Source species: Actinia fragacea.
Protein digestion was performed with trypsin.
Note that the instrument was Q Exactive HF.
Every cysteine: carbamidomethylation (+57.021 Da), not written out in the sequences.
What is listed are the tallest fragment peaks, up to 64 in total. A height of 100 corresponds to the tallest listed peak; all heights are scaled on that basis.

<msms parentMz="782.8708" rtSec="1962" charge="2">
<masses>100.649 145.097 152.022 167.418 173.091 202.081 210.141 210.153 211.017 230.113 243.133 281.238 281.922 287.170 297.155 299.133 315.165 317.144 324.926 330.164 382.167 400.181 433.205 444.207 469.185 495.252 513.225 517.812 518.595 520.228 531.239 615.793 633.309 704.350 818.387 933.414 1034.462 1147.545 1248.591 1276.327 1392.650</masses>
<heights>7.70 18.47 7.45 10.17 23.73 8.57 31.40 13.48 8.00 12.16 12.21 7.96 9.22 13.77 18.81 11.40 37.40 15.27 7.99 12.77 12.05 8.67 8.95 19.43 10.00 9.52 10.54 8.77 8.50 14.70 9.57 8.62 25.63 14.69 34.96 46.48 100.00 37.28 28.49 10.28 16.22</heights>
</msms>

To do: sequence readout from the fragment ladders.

Precursor m/z 782.8708 at 2+ works out to 1563.727 Da neutral mass.

y ladder (C-terminus first), start = water + proton (19.018):
y? 520.228: +501.210 = a gap, not read here
y? 633.309: +113.081 = L/I
y? 704.350: +71.041 = A
y? 818.387: +114.037 = N
y? 933.414: +115.027 = D
y? 1034.462: +101.048 = T
y? 1147.545: +113.083 = L/I
y? 1248.591: +101.046 = T
y? 1392.650: +144.059 = tentatively G + S, order unknown
From the final y ion to the whole peptide (MH+): 172.08 = tentatively A + T, order unknown

b fragments, read from the N-terminus, starting with one proton (1.007):
b2 173.091: +172.084 = tentatively A + T, order unknown
b3 230.113: +57.022 = G
b4 317.144: +87.031 = S

What the steps support is [172.084]GSTLTDNAL[501.210]; they leave the rest open. Read L as L or I.

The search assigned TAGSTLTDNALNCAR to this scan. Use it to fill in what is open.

TA weighs 172.085, for the gap of 172.084.
NC[Carbamidomethyl]AR weighs 501.212, for the gap of 501.210.
Total: 1563.731 Da calculated, 1563.727 Da from the precursor.

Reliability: secure
Matched peaks: y9+ 1034.46, y8+ 933.41, y10+ 1147.55, y7+ 818.39, y11+ 1248.59, y5+ 633.31, b2+ 173.09, int. LTDN 444.21, a2+ 145.10, y13+ 1392.65, b4+ 317.14, y4+ 520.23, y6+ 704.35, int. LTD 330.16, b3+ 230.11, b4-H2O+ 299.13, b5-H2O+ 400.18, y11-H2O++ 615.79